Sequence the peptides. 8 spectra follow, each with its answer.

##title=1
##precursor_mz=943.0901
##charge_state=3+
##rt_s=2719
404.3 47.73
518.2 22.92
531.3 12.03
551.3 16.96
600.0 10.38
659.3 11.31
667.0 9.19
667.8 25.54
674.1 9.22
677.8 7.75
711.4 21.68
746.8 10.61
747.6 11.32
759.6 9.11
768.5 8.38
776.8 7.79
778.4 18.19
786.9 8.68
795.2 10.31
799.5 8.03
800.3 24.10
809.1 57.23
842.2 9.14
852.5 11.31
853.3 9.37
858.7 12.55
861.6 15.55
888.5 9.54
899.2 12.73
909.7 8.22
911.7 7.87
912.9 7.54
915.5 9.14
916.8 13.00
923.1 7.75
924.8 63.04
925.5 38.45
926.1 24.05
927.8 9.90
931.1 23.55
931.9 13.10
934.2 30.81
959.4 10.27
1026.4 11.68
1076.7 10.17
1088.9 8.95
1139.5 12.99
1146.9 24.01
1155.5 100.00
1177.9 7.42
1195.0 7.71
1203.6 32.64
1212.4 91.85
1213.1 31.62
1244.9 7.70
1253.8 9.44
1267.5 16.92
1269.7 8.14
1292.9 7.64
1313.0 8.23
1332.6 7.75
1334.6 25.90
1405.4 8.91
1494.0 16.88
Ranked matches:
- M(ox)SSPVPYGAASLDNSPLEADGSNFPC(cam)K (fairly high, 90%)
Modifications: oxidation on M1 and carbamidomethylation on C26
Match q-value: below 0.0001
Peaks accounted for:
y22++ 1155.5
b24++ 1212.4
y8 924.8
y3 404.3
b24-H2O++ 1203.6
y12 1334.6
y17++ 926.1
b5 518.2
y13++ 711.4
b7 778.4
y4 551.3
b23++ 1139.5
b15++ 747.6
b17++ 852.5
b10-H2O 959.4
b9-H2O 888.5
y24++ 1253.8
y14-H2O++ 759.6
b16-H2O++ 786.9
y14++ 768.5
y24-H2O++ 1244.9
b13 1292.9
b12 1177.9

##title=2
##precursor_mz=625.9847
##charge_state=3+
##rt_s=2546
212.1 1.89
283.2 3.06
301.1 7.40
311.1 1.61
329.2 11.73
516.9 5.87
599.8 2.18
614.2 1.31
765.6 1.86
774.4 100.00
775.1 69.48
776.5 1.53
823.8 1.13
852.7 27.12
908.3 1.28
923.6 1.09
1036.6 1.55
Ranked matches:
- ATGVPSSFSPVVHWYNK (fairly high, 90%)
Modifications: none
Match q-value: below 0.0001
Peaks accounted for:
y13++ 774.4
y15++ 852.7
b4 329.2
a4 301.1
y13+++ 516.9

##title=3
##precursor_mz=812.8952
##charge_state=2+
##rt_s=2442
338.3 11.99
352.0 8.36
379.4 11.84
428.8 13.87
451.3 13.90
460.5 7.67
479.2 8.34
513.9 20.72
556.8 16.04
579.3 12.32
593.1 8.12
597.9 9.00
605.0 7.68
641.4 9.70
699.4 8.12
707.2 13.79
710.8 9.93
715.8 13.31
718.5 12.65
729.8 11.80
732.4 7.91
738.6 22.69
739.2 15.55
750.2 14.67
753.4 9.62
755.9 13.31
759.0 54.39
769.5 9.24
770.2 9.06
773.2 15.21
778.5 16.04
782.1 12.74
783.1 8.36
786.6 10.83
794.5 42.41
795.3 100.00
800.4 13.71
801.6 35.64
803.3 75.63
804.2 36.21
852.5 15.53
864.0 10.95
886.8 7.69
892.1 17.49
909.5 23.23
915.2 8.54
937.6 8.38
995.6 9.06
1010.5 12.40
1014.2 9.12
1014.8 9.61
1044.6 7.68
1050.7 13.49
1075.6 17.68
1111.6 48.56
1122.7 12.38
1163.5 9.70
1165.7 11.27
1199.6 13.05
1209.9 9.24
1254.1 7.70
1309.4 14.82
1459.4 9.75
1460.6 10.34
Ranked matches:
- NGGDGLTTGNYDSLLK (high, 99%)
Modifications: none
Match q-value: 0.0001
Peaks accounted for:
y10 1111.6
y8 909.5
y6 738.6
y7 852.5
b9 773.2
b11 1050.7
y15++ 755.9
y9 1010.5
b12 1165.7
b15-H2O 1460.6
y12++ 641.4
y4 460.5

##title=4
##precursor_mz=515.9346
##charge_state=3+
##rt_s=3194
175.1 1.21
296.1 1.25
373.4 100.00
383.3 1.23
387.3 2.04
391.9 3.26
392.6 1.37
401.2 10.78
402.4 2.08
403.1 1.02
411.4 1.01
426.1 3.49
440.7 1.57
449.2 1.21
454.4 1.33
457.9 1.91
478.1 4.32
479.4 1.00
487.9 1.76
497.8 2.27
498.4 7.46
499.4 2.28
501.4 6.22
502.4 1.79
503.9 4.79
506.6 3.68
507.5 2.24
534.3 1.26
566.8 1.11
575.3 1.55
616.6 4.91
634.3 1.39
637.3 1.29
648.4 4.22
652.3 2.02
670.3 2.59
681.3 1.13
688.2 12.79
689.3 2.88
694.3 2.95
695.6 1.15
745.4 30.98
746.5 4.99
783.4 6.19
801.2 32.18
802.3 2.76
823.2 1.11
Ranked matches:
- EAIDDSGIPFVNLR (high, 99%)
Modifications: none
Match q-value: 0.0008
Peaks accounted for:
y6++ 373.4
b8 801.2
y6 745.4
b7 688.2
b8++ or a4 401.2
y4 501.4
b8-H2O 783.4
y6 M+1 746.5
y5 648.4
b7 M+1 689.3
b8 M+1 802.3
b7-H2O 670.3
y4 M+1 502.4

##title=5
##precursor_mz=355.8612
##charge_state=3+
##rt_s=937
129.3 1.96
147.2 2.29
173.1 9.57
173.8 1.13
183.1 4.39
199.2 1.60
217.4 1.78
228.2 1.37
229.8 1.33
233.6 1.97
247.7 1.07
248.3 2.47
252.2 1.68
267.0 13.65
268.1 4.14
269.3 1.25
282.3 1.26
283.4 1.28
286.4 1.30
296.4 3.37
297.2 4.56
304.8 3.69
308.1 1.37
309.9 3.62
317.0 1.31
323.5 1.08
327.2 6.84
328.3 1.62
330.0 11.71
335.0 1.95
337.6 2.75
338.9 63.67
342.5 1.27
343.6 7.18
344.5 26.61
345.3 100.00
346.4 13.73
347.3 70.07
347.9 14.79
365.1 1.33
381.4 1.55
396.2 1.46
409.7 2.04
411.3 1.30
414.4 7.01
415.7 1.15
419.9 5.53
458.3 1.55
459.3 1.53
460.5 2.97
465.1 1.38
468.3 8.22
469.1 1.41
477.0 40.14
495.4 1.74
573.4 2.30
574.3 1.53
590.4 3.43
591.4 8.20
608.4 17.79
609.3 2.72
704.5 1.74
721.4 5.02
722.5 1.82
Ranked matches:
- LNHENLPTK (high, 99%)
Modifications: none
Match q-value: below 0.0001
Peaks accounted for:
y3 345.3
b3-H2O 347.3
y8++ 477.0
b5 608.4
y3++ 173.1
b5-NH3 591.4
y3-H2O 327.2
y7++ 419.9
b6 721.4
b5++ 304.8
b5-H2O 590.4
b8++ 460.5
b5 M+1 609.3
y2 248.3
y1 147.2
b6 M+1 722.5

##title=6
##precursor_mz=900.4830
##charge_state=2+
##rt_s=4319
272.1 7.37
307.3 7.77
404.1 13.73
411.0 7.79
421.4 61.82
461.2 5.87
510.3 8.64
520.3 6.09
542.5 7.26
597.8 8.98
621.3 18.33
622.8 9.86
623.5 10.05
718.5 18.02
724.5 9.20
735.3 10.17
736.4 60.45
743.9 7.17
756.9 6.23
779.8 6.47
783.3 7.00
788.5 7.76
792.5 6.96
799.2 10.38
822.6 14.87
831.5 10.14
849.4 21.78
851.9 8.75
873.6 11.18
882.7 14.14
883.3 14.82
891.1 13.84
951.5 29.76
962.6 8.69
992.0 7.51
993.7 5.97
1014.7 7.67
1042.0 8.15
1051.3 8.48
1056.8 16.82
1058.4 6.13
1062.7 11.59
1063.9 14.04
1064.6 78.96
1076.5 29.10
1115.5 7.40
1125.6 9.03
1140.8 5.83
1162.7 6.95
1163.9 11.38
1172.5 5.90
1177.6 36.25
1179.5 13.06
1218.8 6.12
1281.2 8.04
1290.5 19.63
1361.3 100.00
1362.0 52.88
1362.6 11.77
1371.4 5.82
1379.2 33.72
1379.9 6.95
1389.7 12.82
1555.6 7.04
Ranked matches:
- (pyro)-QISVVITNIIDTVNC(cam)K (high, 99%)
Modifications: cyclisation to pyroglutamate on the N-terminus and carbamidomethylation on C15
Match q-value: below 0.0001
Peaks accounted for:
b10 1064.6
y3 421.4
y6 736.4
y10 1177.6
b9 951.5
y9 1076.5
y7 849.4
y11 1290.5
y5 621.3
y3-NH3 404.1
b11 1179.5
y12 1389.7
b13-NH3 1362.6
y7-H2O 831.5
b6 623.5
b7 724.5
y8 962.6
b5 510.3
y2 307.3
y14++ 788.5
b11-NH3 1162.7
b13 1379.9
y9-H2O 1058.4
y4 520.3

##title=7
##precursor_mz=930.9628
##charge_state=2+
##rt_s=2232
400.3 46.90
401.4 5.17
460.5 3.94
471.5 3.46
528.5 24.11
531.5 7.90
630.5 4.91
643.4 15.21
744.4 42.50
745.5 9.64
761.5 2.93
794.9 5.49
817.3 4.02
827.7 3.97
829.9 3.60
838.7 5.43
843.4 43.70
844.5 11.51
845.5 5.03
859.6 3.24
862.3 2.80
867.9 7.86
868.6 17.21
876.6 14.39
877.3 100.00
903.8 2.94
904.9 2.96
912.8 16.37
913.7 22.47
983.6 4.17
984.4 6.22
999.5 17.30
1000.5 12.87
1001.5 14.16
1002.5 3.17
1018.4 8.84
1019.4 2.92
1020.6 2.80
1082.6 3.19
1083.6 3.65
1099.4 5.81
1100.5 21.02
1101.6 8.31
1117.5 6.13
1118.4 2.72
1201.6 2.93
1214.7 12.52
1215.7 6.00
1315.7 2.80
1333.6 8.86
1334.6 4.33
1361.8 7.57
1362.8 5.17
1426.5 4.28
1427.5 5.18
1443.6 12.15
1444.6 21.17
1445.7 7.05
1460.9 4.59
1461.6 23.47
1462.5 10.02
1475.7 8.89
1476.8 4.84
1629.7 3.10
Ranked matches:
- ANSLNFNTGVVTDGAPAGR (high, 99%)
Modifications: none
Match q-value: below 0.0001
Peaks accounted for:
y4 400.3
y9 843.4
y8 744.4
y6 528.5
b15 1461.6
b15-NH3 1444.6
y12 1100.5
y11 999.5
y7 643.4
b10-NH3 1001.5
y13 1214.7
b15-H2O 1443.6
b15 M+1 1462.5
y8 M+1 745.5
y15 1475.7
b13 1333.6
b10 1018.4
y12 M+1 1101.6
y14 1361.8
b15-NH3 M+1 1445.7
b11 1117.5
y13 M+1 1215.7
b11-H2O 1099.4
y16++ 794.9
y17++ 838.7
y14 M+1 1362.8
y4 M+1 401.4
b6-NH3 630.5
y15 M+1 1476.8
b13 M+1 1334.6
y12-NH3 1083.6
y12-H2O 1082.6
b10-NH3 M+1 1002.5
b17 1629.7
b12-NH3 1201.6
b7 761.5
b10 M+1 1019.4
b8 862.3
b13-H2O 1315.7
b11 M+1 1118.4

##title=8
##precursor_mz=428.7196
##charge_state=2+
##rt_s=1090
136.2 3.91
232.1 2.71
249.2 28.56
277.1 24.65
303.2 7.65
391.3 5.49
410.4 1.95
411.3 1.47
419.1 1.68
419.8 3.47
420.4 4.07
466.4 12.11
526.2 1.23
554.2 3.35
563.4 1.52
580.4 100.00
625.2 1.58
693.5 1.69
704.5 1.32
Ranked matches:
- YINYAGR (high, 99%)
Modifications: none
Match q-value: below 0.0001
Peaks accounted for:
y5 580.4
a2 249.2
b2 277.1
y4 466.4
y3 303.2
b3 391.3
precursor-H2O++ 419.8
b4 554.2
y2 232.1

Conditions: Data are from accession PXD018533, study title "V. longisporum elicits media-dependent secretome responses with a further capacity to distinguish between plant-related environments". This sample is of Verticillium longisporum origin. Recorded for this sample: strain: Vl43; material: culture supernatant (exoproteome); medium: simulated xylem medium; time: 4 days in test medium after 4 days pre-culture. The digesting enzyme was trypsin. Run on LTQ Orbitrap Velos, fragmented with CID. The fragment scans are low resolution (about ±0.5 m/z).